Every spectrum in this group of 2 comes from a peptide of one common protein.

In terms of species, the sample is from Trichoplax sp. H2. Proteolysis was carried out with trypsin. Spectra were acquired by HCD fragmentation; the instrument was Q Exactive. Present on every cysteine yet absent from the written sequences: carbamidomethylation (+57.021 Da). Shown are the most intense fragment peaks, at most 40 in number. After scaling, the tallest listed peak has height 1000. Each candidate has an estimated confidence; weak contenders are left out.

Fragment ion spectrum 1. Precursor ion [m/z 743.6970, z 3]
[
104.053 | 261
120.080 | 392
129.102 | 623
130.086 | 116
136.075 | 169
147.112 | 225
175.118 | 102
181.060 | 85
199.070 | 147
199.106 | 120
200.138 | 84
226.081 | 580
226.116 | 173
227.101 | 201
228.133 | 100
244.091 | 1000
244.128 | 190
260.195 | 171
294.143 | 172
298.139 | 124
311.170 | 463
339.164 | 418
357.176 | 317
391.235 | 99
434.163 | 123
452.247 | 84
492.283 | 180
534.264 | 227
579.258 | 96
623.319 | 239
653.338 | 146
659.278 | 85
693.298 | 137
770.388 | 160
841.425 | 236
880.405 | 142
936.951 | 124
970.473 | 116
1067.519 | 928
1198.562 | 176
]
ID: ENILNGFDKMPEAFMTMLK 99%
Ion assignments:
b2	244.091
y9	1067.519
y1-18	129.102
b2-18	226.081
b3-18	339.164
F immonium	120.080
b3	357.176
M immonium	104.053
y5	623.319
y7	841.425
y9^2	534.264
y1	147.112
int PE	227.101
int DK	244.128
y4	492.283
y10	1198.562
y2	260.195
y6	770.388
y15^2	880.405
int PEA	298.139
y16^2	936.951
int NGFD	434.163
int PE-28	199.106
y1-17	130.086
y8	970.473
int NI	228.133
y3	391.235
b4-18	452.247
int NI-28	200.138

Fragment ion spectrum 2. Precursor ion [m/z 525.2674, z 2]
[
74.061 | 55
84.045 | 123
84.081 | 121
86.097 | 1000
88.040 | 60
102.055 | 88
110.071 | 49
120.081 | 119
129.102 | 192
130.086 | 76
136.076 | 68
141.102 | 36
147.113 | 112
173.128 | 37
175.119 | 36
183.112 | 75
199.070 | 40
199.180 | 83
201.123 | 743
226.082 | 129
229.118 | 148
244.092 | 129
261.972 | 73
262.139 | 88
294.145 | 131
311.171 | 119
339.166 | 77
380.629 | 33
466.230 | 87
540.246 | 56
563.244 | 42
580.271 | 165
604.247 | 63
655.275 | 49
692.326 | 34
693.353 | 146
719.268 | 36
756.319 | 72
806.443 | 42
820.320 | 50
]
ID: ENILNGFDK 99%
Ion assignments:
L/I immonium	86.097
y1-18	129.102
y5	580.271
y6	693.353
b2	244.092
b2-18	226.082
E-18 immonium	84.045
K-17 immonium	84.081
F immonium	120.081
y1	147.113
a1	102.055
y2	262.139
y4	466.230
b3-18	339.166
y1-17	130.086
D immonium	88.040
y5-17	563.244
y7	806.443

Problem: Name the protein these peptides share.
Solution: Prostaglandin reductase 1 (TRIADDRAFT_28673, B3S436, Trichoplax adhaerens).

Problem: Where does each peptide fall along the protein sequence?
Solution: ENILNGFDK (302-310), ENILNGFDKMPEAFMTMLK (302-320).

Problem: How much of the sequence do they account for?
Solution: 19 of 331 residues; coverage 6%.